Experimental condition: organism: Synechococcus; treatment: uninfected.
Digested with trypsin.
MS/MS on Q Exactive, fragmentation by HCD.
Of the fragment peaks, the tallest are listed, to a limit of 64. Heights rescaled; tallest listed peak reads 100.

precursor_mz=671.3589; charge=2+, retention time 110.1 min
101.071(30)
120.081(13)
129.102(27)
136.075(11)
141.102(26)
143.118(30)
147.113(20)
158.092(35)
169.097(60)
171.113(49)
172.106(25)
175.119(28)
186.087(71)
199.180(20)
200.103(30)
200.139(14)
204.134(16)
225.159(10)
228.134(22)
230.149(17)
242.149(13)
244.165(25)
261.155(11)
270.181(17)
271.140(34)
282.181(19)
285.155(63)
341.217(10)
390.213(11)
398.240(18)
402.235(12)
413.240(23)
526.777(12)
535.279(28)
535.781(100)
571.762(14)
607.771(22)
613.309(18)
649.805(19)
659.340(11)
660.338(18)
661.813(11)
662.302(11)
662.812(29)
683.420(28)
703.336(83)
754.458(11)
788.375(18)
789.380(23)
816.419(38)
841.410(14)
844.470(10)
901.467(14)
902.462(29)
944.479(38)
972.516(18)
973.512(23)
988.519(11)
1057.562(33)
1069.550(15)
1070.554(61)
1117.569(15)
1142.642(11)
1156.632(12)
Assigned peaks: 703.336 -> y6, 186.087 -> b2, 285.155 -> b3, 816.419 -> y7, 944.479 -> y8, 158.092 -> a2, 1057.562 -> y9, 101.071 -> imm(Q), 175.119 -> y1, 398.240 -> b4, 1156.632 -> y10, 341.217 -> int VLQ
Shortlist: {"(cam)-GAVLQLPQSSER": "leaning"}